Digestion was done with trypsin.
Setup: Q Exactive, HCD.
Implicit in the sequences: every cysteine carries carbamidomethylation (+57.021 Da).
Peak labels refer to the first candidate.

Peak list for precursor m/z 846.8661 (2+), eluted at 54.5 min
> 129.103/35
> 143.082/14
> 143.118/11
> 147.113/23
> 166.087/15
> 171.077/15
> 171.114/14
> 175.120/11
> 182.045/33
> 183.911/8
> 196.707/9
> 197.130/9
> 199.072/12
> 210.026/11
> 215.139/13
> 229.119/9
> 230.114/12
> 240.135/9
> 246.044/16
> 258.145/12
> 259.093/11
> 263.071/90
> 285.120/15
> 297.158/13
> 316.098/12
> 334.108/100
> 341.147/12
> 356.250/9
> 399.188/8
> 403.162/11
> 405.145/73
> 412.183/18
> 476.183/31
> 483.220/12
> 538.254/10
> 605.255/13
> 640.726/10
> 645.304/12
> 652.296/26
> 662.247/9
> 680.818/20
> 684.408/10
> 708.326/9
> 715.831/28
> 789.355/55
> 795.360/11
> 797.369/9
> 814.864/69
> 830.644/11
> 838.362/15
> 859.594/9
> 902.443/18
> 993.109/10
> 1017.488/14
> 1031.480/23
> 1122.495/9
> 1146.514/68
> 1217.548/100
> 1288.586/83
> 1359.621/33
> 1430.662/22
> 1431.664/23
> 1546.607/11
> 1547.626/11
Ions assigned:
y1 147.11
y4 538.25
y5 652.30
y6 789.36
y7 902.44
y8 1031.48
y9 1146.51
y10 1217.55
y11 1288.59
y12 1359.62
y13 1430.66
y13++ 715.83
b2 263.07
b3 334.11
b4 405.15
b5 476.18
b7 662.25
b14 1546.61
y1-H2O 129.10
y2-H2O 258.15
b2-CH4SO 199.07
b3-H2O 316.10
b4-CH4SO 341.15
b5-CH4SO 412.18
b6-CH4SO 483.22
parent-CH4SO++ 814.86
int AA 143.08
y13 13C 1431.66
Call: DM(+15.99)AAAADELHNDFEK
ID confidence: 99%
Intensity explained: 70%; Cleavages seen: 11 of 14; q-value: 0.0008